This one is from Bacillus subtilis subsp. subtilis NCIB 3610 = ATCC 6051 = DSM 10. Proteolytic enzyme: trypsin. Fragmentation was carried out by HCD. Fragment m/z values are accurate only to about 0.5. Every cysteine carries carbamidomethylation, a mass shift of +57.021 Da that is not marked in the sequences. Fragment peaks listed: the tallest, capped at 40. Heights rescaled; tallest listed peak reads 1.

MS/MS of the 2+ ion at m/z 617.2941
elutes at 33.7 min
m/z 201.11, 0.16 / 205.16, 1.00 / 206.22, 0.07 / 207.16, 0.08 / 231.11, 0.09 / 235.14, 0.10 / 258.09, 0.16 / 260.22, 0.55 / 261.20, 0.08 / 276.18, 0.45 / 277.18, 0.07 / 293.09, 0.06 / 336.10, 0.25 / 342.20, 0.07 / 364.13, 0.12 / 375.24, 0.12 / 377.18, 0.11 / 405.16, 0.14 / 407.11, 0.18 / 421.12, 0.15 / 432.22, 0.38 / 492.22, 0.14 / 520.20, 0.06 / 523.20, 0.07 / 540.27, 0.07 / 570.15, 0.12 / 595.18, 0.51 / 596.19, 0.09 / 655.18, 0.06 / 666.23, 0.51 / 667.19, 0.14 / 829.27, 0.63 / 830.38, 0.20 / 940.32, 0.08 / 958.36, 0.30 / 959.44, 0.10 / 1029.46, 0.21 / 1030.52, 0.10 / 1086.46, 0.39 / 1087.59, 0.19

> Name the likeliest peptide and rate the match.
FGAEYAYGDIK (99%)

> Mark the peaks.
m/z 260.22: y2
m/z 375.24: y3
m/z 432.22: y4
m/z 595.18: y5
m/z 666.23: y6
m/z 829.27: y7
m/z 958.36: y8
m/z 1029.46: y9
m/z 1086.46: y10
m/z 205.16: b2
m/z 276.18: b3
m/z 405.16: b4
m/z 940.32: y8-H2O
m/z 258.09: b3-H2O
m/z 377.18: a4
m/z 540.27: a5
m/z 596.19: y5 13C
m/z 667.19: y6 13C
m/z 830.38: y7 13C
m/z 959.44: y8 13C
m/z 1030.52: y9 13C